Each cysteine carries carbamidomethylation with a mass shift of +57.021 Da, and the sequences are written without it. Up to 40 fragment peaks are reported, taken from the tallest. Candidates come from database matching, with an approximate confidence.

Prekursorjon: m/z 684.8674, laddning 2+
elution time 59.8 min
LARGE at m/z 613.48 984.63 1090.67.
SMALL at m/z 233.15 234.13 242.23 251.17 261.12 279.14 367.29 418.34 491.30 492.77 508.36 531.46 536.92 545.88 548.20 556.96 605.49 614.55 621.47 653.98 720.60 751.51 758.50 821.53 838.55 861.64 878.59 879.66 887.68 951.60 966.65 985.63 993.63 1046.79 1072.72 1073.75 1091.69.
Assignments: [(508.36, "y4"), (621.47, "y5"), (720.60, "y6"), (821.53, "y7"), (878.59, "y8"), (993.63, "y9"), (1090.67, "y10"), (545.88, "y10²⁺"), (279.14, "b2"), (548.20, "b5"), (1072.72, "y10-H2O"), (605.49, "y11-H2O²⁺"), (261.12, "b2-H2O"), (251.17, "a2"), (879.66, "y8 isotope"), (1073.75, "y10-H2O isotope"), (1091.69, "y10 isotope")]
Match: (+27.99)-LHPDGTVLYGLR
Match probability: 0.85
Runners-up: none
Modified residues: formylation on the N-terminus
Theoretical neutral mass: 1367.7197 Da
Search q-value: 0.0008
Neutral mass: 1367.720 Da

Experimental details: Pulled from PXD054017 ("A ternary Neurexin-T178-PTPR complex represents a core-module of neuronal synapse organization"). Organisms in this study: Mus musculus and Rattus norvegicus. Experimental condition: material: brain membrane fraction; treatment: affinity purification with anti-GBRA1; method: Orbitrap Elite, CID top10. Protease: trypsin. MS2 resolution: low (0.5 m/z tolerance).